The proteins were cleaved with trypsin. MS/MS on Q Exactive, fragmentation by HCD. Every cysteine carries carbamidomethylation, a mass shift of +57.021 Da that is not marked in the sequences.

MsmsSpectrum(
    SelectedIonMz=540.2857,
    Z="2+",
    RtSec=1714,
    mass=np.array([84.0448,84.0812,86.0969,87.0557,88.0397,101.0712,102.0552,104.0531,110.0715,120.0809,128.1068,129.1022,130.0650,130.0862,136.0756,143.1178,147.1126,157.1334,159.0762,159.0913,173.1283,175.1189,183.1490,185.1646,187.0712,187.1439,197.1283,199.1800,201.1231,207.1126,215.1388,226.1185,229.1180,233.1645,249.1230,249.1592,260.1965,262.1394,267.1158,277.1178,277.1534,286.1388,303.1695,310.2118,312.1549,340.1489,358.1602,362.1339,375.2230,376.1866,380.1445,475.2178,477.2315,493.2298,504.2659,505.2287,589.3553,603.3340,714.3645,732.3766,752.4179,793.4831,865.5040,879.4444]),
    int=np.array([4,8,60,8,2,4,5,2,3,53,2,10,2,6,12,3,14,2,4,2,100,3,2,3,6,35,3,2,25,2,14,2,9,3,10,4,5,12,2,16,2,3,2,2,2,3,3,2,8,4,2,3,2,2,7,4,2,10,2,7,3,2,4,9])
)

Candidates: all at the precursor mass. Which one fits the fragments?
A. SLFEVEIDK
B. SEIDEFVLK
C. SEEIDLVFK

Final answer: A, SLFEVEIDK.

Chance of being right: 99%
Fragment ions: [(173.1283, "a2"), (86.0969, "immonium L/I"), (120.0809, "immonium F"), (201.1231, "b2"), (277.1178, "int. FE"), (147.1126, "y1"), (262.1394, "y2"), (249.1230, "int. FE-CO"), (603.3340, "y5"), (129.1022, "y1-H2O"), (879.4444, "y7"), (229.1180, "int. EV"), (84.0812, "immonium K-NH3"), (375.2230, "y3"), (732.3766, "y6"), (504.2659, "y4"), (130.0862, "y1-NH3"), (102.0552, "immonium E"), (505.2287, "int. FEVE"), (84.0448, "immonium E-H2O"), (376.1866, "int. FEV"), (358.1602, "int. EVE"), (340.1489, "int. EVE-H2O"), (714.3645, "y6-H2O"), (88.0397, "immonium D"), (477.2315, "b4")]